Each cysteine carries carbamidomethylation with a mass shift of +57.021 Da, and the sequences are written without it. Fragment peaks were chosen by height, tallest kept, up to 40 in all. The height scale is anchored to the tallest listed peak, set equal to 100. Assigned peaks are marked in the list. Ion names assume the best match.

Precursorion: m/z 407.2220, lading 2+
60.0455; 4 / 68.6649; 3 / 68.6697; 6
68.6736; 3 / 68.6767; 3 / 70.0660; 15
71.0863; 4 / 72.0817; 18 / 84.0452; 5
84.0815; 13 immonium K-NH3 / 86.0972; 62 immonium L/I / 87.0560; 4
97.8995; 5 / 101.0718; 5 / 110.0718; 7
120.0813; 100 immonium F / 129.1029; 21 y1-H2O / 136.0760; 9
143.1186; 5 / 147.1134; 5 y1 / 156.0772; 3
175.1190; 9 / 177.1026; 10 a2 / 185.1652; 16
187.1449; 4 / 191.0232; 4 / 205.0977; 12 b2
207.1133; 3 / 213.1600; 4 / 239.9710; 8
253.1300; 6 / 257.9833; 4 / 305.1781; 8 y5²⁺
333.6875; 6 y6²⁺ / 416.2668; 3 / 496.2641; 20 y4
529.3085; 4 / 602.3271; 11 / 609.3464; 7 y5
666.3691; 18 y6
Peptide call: FGLFAMK (confidence 85%); alternatively something unlisted (confidence 15%)
Modifications: none
Precursor mass error: +4.9 ppm
Matched intensity: 62%
Cleavages seen: 4 of 6
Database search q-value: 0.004
Order not shown by the fragments: F4-M6

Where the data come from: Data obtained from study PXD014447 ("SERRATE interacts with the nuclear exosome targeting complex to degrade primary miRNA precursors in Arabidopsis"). Sample: Arabidopsis thaliana. Protease for the digest: trypsin. Acquisition instrument: Q Exactive.